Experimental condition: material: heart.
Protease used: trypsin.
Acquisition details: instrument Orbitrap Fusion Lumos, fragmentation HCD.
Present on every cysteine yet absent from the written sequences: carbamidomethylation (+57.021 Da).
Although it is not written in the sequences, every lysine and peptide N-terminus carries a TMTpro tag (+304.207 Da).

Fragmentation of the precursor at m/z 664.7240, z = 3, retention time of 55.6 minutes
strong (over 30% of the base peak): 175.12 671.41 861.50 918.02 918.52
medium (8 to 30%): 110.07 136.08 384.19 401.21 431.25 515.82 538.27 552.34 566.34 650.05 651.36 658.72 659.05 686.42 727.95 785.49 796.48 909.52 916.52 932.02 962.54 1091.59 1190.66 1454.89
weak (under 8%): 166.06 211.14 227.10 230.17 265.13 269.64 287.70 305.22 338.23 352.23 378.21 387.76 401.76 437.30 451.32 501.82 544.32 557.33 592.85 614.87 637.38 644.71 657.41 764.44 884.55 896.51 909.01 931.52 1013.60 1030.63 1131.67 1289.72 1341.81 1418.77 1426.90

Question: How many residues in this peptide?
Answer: A total of 14 residues.

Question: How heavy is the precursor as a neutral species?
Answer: 1991.150 Da, i.e. (m/z − 1.00728) × 3.

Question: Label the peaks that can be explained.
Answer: 175.12 (y1) | 401.21 (y3) | 538.27 (y4) | 269.64 (y4^2+) | 651.36 (y5) | 764.44 (y6) | 861.50 (y7) | 431.25 (y7^2+) | 962.54 (y8) | 1091.59 (y9) | 1190.66 (y10) | 1289.72 (y11) | 1418.77 (y12) | 287.70 (b2^2+) | 352.23 (b3^2+) | 401.76 (b4^2+) | 1030.63 (b6) | 515.82 (b6^2+) | 1131.67 (b7) | 566.34 (b7^2+) | 614.87 (b8^2+) | 1341.81 (b9) | 671.41 (b9^2+) | 1454.89 (b10) | 727.95 (b10^2+) | 796.48 (b11^2+) | 384.19 (y3-17) | 686.42 (b3-17) | 785.49 (b4-17) | 884.55 (b5-17) | 1013.60 (b6-17) | 557.33 (b7-18^2+) | 1426.90 (a10) | 658.72 (parent-18^3+) | 659.05 (parent-17^3+) | 211.14 (internal-PL) | 227.10 (internal-PE) | 110.07 (Imm-H) | 305.22 (intact tag)

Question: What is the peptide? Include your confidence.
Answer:
  LREVVETPLLHPER - 0.99

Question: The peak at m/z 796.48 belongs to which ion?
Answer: At m/z 796.48: b11^2+, corresponding to the first 11 residues (LREVVETPLLH), charge 2+.

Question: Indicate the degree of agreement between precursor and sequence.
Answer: Referenced to the computed m/z of 664.7236, the error is +0.7 ppm.